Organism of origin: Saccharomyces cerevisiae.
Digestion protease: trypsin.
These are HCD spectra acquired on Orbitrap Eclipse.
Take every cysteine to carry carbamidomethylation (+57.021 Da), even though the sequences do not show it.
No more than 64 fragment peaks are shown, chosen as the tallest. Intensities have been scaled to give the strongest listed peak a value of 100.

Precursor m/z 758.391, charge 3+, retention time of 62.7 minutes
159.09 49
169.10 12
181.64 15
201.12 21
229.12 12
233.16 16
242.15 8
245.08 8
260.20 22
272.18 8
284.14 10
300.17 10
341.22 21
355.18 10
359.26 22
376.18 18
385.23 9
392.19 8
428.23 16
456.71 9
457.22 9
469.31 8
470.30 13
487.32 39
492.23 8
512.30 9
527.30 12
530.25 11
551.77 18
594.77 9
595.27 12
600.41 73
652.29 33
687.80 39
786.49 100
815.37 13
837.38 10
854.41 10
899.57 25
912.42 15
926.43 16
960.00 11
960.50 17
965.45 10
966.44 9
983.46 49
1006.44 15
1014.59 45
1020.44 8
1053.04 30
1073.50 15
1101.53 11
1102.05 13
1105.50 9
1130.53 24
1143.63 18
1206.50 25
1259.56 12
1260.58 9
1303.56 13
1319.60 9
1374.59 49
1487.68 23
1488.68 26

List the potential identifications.
1. APWIRDDEFEDLWIQVIK (confident, 99%)

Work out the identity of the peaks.
159.09: imm(W), 169.10: b2, 201.12: int(DL-CO), 229.12: int(DL), 242.15: int(IQ), 245.08: int(DE), 260.20: y2, 272.18: int(WI-CO), 284.14: int(PW), 300.17: int(WI), 341.22: int(IQV), 355.18: b3, 359.26: y3, 385.23: y6-NH3 2+, 428.23: int(WIQ), 469.31: y4-H2O, 470.30: y4-NH3, 487.32: y4, 492.23: b8 2+, 527.30: int(WIQV), 600.41: y5, 687.80: b11 2+, 786.49: y6, 837.38: b13 2+, 854.41: b7, 899.57: y7, 960.00: y15 2+, 960.50: y15 2+ isotope, 965.45: b8-H2O, 983.46: b8, 1014.59: y8, 1053.04: y16 2+, 1130.53: b9, 1143.63: y9, 1259.56: b10, 1374.59: b11, 1487.68: b12, 1488.68: b12 isotope

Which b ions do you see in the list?
b2, b3, b7, b8, b9, b10, b11, b12 and b13.

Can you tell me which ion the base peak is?
The ion y6 accounts for m/z 786.49: the last 6 residues (WIQVIK), charge 1+.

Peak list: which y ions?
y2, y3, y4, y5, y6, y7, y8, y9, y15 and y16.

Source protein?
Inner nuclear membrane protein SRC1 (SRC1, Q03707), residues 611 to 628.